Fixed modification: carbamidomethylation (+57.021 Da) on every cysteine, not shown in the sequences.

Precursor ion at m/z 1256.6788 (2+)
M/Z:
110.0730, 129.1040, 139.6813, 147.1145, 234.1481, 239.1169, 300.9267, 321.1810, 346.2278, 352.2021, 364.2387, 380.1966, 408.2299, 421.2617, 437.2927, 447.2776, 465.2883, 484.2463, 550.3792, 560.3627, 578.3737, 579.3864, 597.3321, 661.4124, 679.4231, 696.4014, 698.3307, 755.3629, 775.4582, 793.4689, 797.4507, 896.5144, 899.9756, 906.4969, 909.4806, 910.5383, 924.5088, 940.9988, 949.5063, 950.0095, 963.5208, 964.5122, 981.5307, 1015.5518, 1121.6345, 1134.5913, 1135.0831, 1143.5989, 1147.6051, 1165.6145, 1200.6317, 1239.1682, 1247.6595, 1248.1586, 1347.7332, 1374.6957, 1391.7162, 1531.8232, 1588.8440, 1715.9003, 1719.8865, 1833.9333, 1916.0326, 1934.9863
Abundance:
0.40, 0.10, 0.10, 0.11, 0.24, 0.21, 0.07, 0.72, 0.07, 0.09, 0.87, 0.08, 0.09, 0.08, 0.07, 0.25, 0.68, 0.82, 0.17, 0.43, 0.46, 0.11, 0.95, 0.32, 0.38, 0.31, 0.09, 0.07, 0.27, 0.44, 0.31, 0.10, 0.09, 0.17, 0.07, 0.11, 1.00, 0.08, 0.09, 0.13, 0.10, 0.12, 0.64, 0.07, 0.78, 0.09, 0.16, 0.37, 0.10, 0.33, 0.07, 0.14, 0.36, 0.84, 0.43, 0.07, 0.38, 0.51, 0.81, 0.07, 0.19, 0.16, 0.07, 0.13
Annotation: 110.0730 [immonium H] | 129.1040 [y1-H2O] | 147.1145 [y1] | 234.1481 [y2] | 239.1169 [internal HT] | 321.1810 [y3] | 346.2278 [b3-H2O] | 352.2021 [internal LHT] | 364.2387 [b3] | 437.2927 [a4] | 447.2776 [b4-H2O] | 465.2883 [b4] | 484.2463 [y4] | 550.3792 [a5] | 560.3627 [b5-H2O] | 578.3737 [b5] | 597.3321 [y5] | 661.4124 [b6-H2O] | 679.4231 [b6] | 696.4014 [y6] | 775.4582 [b7-H2O] | 793.4689 [b7] | 797.4507 [y7] | 896.5144 [a8] | 899.9756 [b17-H2O++] | 906.4969 [b8-H2O] | 910.5383 [y8] | 924.5088 [b8] | 949.5063 [b18-H2O++] | 950.0095 [b18-H2O++ isotope] | 963.5208 [b9-H2O] | 964.5122 [b9-NH3] | 981.5307 [b9] | 1121.6345 [y10] | 1134.5913 [y21-H2O++] | 1135.0831 [y21-NH3++] | 1143.5989 [y21++] | 1147.6051 [b11-H2O] | 1165.6145 [b11] | 1247.6595 [precursor-H2O++] | 1248.1586 [precursor-NH3++] | 1347.7332 [y12] | 1374.6957 [b13-NH3] | 1391.7162 [b13] | 1531.8232 [y14] | 1588.8440 [y15] | 1715.9003 [b16] | 1719.8865 [y16] | 1833.9333 [y17] | 1916.0326 [b18] | 1934.9863 [y18]
Ranked matches:
1. ILHTLTNMGPSPEPNLTVLYSSK | firm, 99%
Modifications: none; Explained intensity: 94%; Backbone bonds with an ion: 18 of 22; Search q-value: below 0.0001; Precursor neutral mass: 2511.343 Da

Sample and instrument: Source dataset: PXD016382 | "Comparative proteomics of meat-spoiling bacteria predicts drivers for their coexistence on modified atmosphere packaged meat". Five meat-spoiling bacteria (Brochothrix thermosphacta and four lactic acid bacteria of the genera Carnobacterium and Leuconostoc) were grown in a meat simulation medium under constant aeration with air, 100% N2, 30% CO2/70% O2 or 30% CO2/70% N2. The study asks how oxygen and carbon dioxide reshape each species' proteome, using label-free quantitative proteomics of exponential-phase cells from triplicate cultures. Sample details: material: bacterial cells; medium: meat simulation medium; time: exponential growth phase. Proteolysis: trypsin. Instrument = Q Exactive HF-X; fragmentation = HCD.